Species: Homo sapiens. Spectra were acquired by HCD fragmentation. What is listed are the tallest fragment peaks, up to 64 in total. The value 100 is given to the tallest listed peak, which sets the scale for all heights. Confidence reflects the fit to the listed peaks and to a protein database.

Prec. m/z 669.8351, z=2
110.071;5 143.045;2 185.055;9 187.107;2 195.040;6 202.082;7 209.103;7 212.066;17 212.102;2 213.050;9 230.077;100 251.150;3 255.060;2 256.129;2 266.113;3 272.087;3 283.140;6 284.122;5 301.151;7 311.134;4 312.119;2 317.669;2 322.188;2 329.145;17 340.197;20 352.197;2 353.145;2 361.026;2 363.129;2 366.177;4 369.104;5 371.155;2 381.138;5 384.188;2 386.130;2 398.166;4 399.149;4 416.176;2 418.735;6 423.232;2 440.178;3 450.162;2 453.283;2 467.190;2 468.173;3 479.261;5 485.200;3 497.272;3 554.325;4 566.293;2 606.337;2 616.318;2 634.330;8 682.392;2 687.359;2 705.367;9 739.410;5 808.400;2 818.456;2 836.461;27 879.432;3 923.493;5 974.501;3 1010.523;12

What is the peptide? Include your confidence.
DNVSSPGGATIHAL (0.99)

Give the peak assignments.
110.071 -> immonium H; 187.107 -> internal-VS; 202.082 -> a2; 209.103 -> internal-HA; 212.066 -> b2-H2O; 212.102 -> internal-PGG; 213.050 -> b2-NH3; 230.077 -> b2; 251.150 -> internal-IH; 283.140 -> internal-PGGA; 301.151 -> a3; 311.134 -> b3-H2O; 312.119 -> b3-NH3; 322.188 -> y3-H2O; 329.145 -> b3; 340.197 -> y3; 352.197 -> internal-TIH; 384.188 -> internal-PGGAT; 398.166 -> b4-H2O; 399.149 -> b4-NH3; 416.176 -> b4; 418.735 -> y9++; 423.232 -> internal-ATIH; 453.283 -> y4; 485.200 -> b5-H2O; 497.272 -> internal-PGGATI; 554.325 -> y5; 682.392 -> y7; 739.410 -> y8; 818.456 -> y9-H2O; 836.461 -> y9; 923.493 -> y10; 1010.523 -> y11

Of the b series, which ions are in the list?
b2, b3 and b4.

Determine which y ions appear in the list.
y3, y4, y5, y7, y8, y9, y10 and y11.